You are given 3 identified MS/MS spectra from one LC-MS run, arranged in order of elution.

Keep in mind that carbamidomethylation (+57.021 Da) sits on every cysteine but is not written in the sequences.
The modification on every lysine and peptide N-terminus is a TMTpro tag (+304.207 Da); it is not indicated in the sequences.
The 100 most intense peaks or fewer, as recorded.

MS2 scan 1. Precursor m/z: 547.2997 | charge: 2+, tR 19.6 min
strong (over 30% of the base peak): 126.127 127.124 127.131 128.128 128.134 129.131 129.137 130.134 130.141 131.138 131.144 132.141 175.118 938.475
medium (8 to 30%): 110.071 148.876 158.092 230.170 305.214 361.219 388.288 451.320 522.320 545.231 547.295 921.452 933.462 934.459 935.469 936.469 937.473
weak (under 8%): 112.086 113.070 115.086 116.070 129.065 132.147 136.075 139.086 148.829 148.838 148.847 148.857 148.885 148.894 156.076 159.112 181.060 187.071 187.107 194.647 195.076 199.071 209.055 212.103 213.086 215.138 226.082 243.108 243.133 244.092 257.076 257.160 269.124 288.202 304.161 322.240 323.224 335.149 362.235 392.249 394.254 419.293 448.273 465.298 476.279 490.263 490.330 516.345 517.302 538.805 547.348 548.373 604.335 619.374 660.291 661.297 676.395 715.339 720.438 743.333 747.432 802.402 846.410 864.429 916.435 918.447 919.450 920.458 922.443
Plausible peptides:
#1 GNQESVR, probability 0.90
Marked peaks:
175.12  y1
361.22  y3
490.26  y4
362.24  b1
476.28  b2
604.34  b3
158.09  y1-NH3
257.16  y2-NH3
715.34  y6-NH3
802.40  b5-H2O
547.30  prec^2
112.09  imm(R-NH3)
305.21  tag ion
126.13  tag reporter
127.12  tag reporter
127.13  tag reporter
128.13  tag reporter
128.13  tag reporter
129.13  tag reporter
129.14  tag reporter
130.13  tag reporter
130.14  tag reporter
131.14  tag reporter
131.14  tag reporter
132.14  tag reporter
132.15  tag reporter

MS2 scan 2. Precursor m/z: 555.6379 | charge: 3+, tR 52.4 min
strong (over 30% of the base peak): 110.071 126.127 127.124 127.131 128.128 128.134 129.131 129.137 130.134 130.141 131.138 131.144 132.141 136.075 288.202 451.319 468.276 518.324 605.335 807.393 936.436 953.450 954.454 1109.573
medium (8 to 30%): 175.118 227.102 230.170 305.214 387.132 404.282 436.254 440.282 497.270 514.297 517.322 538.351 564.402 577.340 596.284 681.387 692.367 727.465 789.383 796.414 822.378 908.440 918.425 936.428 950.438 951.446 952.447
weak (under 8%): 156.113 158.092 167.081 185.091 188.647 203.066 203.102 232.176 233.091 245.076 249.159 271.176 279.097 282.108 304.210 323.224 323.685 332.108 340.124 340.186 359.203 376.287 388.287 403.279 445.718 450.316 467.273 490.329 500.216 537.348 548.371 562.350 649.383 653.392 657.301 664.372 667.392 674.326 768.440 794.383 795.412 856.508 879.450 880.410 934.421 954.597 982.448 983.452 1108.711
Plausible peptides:
#1 VNYDTTESK, probability 0.99
Marked peaks:
451.32  y1
538.35  y2
667.39  y3
768.44  y4
404.28  b1
518.32  b2
681.39  b3
796.41  b4
649.38  y3-H2O
879.45  b5-H2O
376.29  a1
490.33  a2
653.39  a3
136.08  imm(Y)
305.21  tag ion
126.13  tag reporter
127.12  tag reporter
127.13  tag reporter
128.13  tag reporter
128.13  tag reporter
129.13  tag reporter
129.14  tag reporter
130.13  tag reporter
130.14  tag reporter
131.14  tag reporter
131.14  tag reporter
132.14  tag reporter

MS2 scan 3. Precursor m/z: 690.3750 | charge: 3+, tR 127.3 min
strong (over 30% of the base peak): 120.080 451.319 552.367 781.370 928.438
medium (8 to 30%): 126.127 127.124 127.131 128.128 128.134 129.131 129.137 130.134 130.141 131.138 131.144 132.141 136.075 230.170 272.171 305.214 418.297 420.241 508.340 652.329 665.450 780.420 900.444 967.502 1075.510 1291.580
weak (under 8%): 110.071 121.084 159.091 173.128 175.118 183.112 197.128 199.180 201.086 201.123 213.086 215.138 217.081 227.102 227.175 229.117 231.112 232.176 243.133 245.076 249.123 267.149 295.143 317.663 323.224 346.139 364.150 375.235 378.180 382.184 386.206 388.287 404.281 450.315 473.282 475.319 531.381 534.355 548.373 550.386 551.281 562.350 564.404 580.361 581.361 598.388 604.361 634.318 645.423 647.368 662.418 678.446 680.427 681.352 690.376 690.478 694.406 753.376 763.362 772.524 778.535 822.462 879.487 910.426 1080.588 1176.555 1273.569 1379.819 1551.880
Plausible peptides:
#1 DMTEFFTDLITK, probability 0.99
Marked peaks:
451.32  y1
552.37  y2
665.45  y3
778.54  y4
420.24  b1
551.28  b2
652.33  b3
781.37  b4
928.44  b5
1075.51  b6
1176.56  b7
1291.58  b8
534.36  y2-H2O
634.32  b3-H2O
763.36  b4-H2O
910.43  b5-H2O
1273.57  b8-H2O
753.38  a4
900.44  a5
690.38  prec^3
197.13  int IT-H2O
199.18  int LI-CO
201.12  int DL-CO
215.14  int IT
217.08  int TD
227.18  int LI
229.12  int DL
231.11  int FT-H2O
249.12  int FT
267.15  int FF-CO
295.14  int FF
346.14  int FTD-H2O
364.15  int FTD
120.08  imm(F)
305.21  tag ion
126.13  tag reporter
127.12  tag reporter
127.13  tag reporter
128.13  tag reporter
128.13  tag reporter
129.13  tag reporter
129.14  tag reporter
130.13  tag reporter
130.14  tag reporter
131.14  tag reporter
131.14  tag reporter
132.14  tag reporter
121.08  imm(F) M+1

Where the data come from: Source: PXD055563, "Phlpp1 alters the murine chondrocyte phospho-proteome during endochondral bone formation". Organism: Mus musculus. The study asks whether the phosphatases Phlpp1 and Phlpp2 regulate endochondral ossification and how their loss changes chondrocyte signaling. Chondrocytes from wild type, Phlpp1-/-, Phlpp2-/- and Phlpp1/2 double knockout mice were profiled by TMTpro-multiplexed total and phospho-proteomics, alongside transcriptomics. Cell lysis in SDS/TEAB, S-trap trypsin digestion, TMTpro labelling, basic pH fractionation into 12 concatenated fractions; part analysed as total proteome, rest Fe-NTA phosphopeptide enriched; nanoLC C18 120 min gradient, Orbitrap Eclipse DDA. The peptides come from proteins digested with trypsin.